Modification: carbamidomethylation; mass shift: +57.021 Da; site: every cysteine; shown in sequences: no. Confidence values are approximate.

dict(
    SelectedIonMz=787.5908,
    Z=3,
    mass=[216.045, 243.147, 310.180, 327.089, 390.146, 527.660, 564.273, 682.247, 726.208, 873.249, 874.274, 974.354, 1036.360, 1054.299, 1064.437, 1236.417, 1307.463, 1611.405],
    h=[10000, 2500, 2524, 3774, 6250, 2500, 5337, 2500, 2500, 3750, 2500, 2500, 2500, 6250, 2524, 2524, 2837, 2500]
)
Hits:
* ASNKYGEY[Phospho]AY[Phospho]Y[Phospho]EYEY[Phospho]K	doubtful
* ASNKYGEY[Phospho]AY[Phospho]Y[Phospho]EY[Phospho]EYK	doubtful
Observed mass: 2359.751 Da
Annotated peaks, assuming the first:
390.146 → y2
682.247 → y4
527.660 → y6 2+
1611.405 → y9
564.273 → b5

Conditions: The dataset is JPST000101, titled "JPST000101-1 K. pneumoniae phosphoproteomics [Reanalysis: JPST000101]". The sample material stems from Klebsiella pneumoniae. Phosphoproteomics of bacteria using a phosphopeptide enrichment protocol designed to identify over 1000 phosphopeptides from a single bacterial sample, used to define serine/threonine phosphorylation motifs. The sample: extract: phosphopeptide enrichment. Proteolysis: trypsin. What were the spectra measured on? TripleTOF 5600.